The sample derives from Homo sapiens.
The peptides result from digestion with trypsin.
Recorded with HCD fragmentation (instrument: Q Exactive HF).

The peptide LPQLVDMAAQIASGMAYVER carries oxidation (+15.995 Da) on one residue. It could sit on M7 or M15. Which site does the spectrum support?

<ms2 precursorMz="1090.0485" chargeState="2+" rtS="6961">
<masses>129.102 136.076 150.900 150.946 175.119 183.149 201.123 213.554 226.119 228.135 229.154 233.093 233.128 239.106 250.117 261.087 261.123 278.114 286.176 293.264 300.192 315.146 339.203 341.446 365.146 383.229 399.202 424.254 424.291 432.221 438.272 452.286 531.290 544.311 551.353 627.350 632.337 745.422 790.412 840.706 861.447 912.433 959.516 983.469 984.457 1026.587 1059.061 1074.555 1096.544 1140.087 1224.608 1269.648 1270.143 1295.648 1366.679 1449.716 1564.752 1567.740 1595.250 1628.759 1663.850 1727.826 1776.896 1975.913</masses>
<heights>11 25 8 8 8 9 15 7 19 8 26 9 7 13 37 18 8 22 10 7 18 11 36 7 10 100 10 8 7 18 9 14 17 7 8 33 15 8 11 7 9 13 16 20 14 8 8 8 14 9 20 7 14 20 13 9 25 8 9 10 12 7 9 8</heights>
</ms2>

Position of the modification: M7. Written out: LPQLVDM[Oxidation]AAQIASGMAYVER. M7 fits y9 at 983.469, y11 at 1224.608 and y12 at 1295.648; the alternative, M15, fails to.

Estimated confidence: 0.99
Ions assigned:
175.119  y1
912.433  y8
983.469  y9
1096.544  y10
1224.608  y11
1295.648  y12
1366.679  y13
1628.759  y15
1727.826  y16
339.203  b3
452.286  b4
551.353  b5
1776.896  b17
1449.716  y14-CH4SO
1564.752  y15-CH4SO
183.149  a2
424.291  a4
438.272  internal PQLV
136.076  Y immonium